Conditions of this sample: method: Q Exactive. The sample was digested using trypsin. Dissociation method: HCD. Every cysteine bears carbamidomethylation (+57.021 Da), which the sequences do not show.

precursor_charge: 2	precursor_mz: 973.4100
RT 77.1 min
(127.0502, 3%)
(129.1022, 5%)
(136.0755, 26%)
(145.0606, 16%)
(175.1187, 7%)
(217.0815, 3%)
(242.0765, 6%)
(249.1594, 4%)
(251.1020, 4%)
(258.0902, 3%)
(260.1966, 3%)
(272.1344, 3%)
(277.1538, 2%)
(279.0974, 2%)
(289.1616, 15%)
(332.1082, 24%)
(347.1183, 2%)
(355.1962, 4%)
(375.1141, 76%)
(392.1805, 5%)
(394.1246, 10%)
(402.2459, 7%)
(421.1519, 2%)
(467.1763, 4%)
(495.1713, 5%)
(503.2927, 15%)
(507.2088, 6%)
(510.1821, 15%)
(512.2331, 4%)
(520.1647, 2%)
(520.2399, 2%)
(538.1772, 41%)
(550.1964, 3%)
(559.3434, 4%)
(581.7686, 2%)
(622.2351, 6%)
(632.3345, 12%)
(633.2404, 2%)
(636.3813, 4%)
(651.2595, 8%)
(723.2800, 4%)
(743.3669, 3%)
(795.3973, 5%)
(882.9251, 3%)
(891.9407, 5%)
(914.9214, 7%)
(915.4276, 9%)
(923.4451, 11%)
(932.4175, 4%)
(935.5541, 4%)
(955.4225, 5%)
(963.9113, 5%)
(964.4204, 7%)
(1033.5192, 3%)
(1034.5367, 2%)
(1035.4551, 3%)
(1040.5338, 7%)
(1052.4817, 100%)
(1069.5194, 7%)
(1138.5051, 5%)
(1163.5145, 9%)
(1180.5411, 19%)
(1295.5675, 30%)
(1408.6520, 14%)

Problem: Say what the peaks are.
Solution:
- y1, 175.12
- y2, 289.16
- y3, 402.25
- y4, 503.29
- y5, 632.33
- y6, 795.40
- y7, 955.42
- y8, 1052.48
- y9, 1180.54
- y10, 1295.57
- y11, 1408.65
- b1, 145.06
- b3, 375.11
- b4, 538.18
- b5, 651.26
- y2-17, 272.13
- y8-17, 1035.46
- y9-17, 1163.51
- y9-18(2+), 581.77
- b2-18, 242.08
- b4-18, 520.16
- a3, 347.12
- a4, 510.18
- YL-28 internal, 249.16
- DY-28 internal, 251.10
- PC internal, 258.09
- YL internal, 277.15
- DY internal, 279.10
- DYL internal, 392.18
- DDY internal, 394.12
- PCY internal, 421.15
- DDYL internal, 507.21
- YLDQ internal, 520.24
- PCYE internal, 550.20
- immonium Y, 136.08

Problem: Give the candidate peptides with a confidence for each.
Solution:
1) (carb)-TDDYLDQPCYETINR (99%)

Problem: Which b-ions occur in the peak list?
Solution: b1, b3, b4 and b5.